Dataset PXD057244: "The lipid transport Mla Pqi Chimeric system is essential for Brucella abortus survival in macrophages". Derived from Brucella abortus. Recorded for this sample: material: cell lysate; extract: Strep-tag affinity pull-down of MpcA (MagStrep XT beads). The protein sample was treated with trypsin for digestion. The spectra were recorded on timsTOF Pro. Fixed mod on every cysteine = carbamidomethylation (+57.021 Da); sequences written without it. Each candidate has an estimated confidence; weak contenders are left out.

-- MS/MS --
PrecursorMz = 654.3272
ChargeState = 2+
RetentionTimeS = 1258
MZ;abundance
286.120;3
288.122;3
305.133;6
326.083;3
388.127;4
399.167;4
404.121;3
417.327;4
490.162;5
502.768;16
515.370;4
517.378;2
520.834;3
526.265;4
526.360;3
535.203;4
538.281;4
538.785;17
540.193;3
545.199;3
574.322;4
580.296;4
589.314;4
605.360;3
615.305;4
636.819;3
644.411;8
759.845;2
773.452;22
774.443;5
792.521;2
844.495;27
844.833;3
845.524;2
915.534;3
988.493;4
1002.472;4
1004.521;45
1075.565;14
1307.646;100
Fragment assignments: 286.12: b3-H2O, 490.16: CAEE internal, 502.77: y8++, 515.37: y4, 535.20: b5, 538.28: y9++, 580.30: y10-NH3++, 644.41: y5, 773.45: y6, 844.50: y7, 1004.52: y8, 1075.57: y9, 1307.65: prec
Shortlist:
- MTACAEEVLKR (99%)
Modified residues: only the fixed ones
Monoisotopic mass: 1306.6373 Da
Error: +1.9 ppm
Cleavages seen: 6 of 10
Organism: Brucella abortus
Observed mass: 1306.640 Da
Order taken from the database: M1-T2, V8-R11